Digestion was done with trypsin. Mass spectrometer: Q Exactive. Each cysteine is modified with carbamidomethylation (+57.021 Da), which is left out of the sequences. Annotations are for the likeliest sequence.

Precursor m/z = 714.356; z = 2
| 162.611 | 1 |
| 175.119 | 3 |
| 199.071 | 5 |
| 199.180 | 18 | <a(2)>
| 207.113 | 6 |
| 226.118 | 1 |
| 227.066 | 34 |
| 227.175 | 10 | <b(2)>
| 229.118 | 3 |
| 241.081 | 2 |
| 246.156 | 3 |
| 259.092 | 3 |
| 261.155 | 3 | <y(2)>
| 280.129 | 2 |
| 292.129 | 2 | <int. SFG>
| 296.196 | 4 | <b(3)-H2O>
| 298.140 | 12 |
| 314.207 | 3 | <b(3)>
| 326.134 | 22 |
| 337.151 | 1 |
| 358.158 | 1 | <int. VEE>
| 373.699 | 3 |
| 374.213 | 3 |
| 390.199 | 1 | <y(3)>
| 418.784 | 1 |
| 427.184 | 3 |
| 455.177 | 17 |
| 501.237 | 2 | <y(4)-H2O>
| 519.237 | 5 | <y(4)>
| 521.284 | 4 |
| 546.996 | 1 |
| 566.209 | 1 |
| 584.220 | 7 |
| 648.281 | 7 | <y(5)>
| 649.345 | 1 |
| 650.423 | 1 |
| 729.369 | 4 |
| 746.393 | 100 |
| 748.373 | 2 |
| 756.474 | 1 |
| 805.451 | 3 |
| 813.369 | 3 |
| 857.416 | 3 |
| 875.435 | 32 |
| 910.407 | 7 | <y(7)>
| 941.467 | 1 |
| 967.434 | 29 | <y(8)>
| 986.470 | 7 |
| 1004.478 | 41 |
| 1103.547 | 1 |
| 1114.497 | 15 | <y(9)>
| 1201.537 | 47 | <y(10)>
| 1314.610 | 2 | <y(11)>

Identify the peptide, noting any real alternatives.
LLSFGYVEEENK
ID confidence: 0.99